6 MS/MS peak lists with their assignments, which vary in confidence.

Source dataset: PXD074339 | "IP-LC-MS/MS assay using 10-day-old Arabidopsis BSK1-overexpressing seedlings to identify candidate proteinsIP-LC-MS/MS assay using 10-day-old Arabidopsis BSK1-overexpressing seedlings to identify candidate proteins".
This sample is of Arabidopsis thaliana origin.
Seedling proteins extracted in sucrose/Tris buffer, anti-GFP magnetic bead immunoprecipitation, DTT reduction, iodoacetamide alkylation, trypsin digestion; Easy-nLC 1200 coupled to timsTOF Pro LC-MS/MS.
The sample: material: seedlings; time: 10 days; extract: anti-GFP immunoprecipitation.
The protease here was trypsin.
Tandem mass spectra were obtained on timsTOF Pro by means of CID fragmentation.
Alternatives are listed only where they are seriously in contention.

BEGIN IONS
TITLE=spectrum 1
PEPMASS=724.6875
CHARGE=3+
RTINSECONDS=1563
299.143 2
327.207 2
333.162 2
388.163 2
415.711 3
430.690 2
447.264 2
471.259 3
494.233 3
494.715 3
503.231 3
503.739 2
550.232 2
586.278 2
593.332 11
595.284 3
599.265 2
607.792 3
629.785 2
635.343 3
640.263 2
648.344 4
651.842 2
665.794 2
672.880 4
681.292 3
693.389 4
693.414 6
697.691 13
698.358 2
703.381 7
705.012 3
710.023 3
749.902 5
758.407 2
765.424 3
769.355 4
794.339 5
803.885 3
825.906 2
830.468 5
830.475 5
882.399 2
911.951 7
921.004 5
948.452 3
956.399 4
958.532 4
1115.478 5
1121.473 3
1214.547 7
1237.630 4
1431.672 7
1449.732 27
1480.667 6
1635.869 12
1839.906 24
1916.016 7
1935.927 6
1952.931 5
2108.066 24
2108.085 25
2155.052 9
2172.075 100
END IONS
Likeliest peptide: [+57.0215]-FQGM[+15.9949]HGQQQVQHVFQTAK
Certainty: 35%
Peak identities: 447.264 (y4), 693.389 (y6), 830.468 (y7), 958.532 (y8), 593.332 (y10++), 749.902 (y13++), 1635.869 (y14), 1839.906 (y16), 333.162 (b2), 1115.478 (b9), 1214.547 (b10), 607.792 (b10++), 471.259 (y8-NH3++), 648.344 (y11-H2O++), 911.951 (y16-NH3++), 599.265 (b10-NH3++), 2172.075 (parent)

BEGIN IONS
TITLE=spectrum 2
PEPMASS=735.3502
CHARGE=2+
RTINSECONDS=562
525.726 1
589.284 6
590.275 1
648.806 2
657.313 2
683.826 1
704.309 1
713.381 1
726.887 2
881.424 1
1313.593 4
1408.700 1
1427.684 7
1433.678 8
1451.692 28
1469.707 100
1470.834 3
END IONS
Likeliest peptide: [+57.0215]-PRYDDRYGNTR
Certainty: 30%
Other candidates: PRYD[+57.0215]DRYGNTR 5%
Too few site-determining ions to place the modification firmly.
Peak identities (top candidate): 881.424 (y7), 589.284 (b4), 704.309 (b5)

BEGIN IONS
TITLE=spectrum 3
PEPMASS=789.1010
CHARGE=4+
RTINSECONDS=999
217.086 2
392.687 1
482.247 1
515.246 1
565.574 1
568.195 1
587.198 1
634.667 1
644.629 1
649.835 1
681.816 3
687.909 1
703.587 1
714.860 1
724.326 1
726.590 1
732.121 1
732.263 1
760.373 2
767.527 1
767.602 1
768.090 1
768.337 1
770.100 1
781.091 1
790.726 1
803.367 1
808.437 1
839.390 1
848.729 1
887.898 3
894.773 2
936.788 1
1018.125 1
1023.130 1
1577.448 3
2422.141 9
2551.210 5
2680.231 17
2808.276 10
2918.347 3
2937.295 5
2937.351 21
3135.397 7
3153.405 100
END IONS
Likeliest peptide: SEEQEEGSYRK[+57.0215]PSYGRSEEQEEGSYR
Certainty: 10%
Other candidates: SEEQEEGSYRKPSYGRSEEQE[+57.0215]EGSYR 5%; SEEQEEGSYRKPSYGRSEEQEE[+57.0215]GSYR 5%; SEEQEEGSYRKPSYGRSEE[+57.0215]QEEGSYR 5%
Too few site-determining ions to place the modification firmly.
Peak identities (top candidate): 482.247 (y4), 2422.141 (y20), 2551.210 (y21), 2680.231 (y22), 2808.276 (y23), 2937.295 (y24), 217.086 (b2), 732.263 (b6), 681.816 (b11-H2O++), 3153.405 (parent)

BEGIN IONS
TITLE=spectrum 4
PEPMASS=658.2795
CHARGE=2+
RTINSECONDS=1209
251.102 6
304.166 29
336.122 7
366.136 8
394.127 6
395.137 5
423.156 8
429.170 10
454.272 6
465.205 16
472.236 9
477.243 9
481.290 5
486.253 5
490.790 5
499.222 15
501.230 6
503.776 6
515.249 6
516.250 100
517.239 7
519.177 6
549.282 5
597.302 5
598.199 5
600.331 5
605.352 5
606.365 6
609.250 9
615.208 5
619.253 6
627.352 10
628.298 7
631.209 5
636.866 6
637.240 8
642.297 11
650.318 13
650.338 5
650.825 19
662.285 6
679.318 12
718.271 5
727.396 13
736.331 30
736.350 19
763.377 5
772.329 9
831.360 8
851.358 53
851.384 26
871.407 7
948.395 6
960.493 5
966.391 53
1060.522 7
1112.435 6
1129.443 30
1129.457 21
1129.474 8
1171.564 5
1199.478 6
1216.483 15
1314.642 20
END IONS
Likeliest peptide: VSYDDGYPDER
Certainty: 99%
Theoretical neutral mass: 1314.5364 Da
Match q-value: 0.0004
Peak identities: 304.166 (y2), 516.250 (y4), 679.318 (y5), 736.331 (y6), 851.358 (y7), 966.391 (y8), 1129.443 (y9), 1216.483 (y10), 465.205 (b4), 637.240 (b6), 499.222 (y4-NH3), 662.285 (y5-NH3), 1112.435 (y9-NH3), 1199.478 (y10-NH3), 251.102 (internal SY), 336.122 (internal DGY), 394.127 (internal YDD)

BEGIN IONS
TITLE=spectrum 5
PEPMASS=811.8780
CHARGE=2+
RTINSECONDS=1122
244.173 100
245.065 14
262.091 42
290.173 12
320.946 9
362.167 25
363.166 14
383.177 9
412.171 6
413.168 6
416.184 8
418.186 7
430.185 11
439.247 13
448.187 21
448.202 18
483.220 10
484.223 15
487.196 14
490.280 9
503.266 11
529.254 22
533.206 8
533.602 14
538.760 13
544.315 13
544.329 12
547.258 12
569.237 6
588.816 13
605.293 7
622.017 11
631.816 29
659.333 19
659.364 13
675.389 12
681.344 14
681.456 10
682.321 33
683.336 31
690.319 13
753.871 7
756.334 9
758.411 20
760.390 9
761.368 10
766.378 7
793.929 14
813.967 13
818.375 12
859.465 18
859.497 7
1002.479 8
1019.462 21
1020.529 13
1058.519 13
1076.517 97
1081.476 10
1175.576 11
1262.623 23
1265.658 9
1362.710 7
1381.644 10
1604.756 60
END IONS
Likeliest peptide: TC[+57.0215]VSVGC[+57.0215]TVDGKDPK
Certainty: 99%
Theoretical neutral mass: 1621.7440 Da
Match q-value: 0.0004
Peak identities: 544.315 (y5), 659.333 (y6), 758.411 (y7), 859.465 (y8), 1076.517 (y10), 538.760 (y10++), 1175.576 (y11), 1262.623 (y12), 631.816 (y12++), 681.344 (y13++), 761.368 (y14++), 262.091 (b2), 448.187 (b4), 547.258 (b5), 690.319 (b13++), 1002.479 (y9-NH3), 1058.519 (y10-H2O), 430.185 (b4-H2O), 529.254 (b5-H2O), 416.184 (internal DGKD)

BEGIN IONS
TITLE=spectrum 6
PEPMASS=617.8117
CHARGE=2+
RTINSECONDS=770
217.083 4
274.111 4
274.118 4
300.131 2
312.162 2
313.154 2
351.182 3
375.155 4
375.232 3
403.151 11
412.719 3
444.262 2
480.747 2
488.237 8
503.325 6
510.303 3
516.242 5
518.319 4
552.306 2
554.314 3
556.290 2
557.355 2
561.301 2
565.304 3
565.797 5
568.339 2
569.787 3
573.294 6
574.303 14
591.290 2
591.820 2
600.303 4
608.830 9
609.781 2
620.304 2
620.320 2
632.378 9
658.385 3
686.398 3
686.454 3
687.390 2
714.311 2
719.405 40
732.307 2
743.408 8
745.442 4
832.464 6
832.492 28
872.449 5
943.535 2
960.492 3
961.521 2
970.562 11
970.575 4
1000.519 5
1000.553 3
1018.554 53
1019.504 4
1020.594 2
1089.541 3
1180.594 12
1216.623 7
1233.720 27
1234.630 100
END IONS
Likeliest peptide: SEGEISEKVEK
Certainty: 99%
Theoretical neutral mass: 1233.6089 Da
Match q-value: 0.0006
Peak identities: 375.232 (y3), 503.325 (y4), 632.378 (y5), 719.405 (y6), 832.492 (y7), 961.521 (y8), 1018.554 (y9), 574.303 (y10++), 217.083 (b2), 274.111 (b3), 403.151 (b4), 516.242 (b5), 732.307 (b7), 943.535 (y8-H2O), 1000.519 (y9-H2O), 565.304 (y10-H2O++), 565.797 (y10-NH3++), 714.311 (b7-H2O), 375.155 (a4), 1234.630 (parent)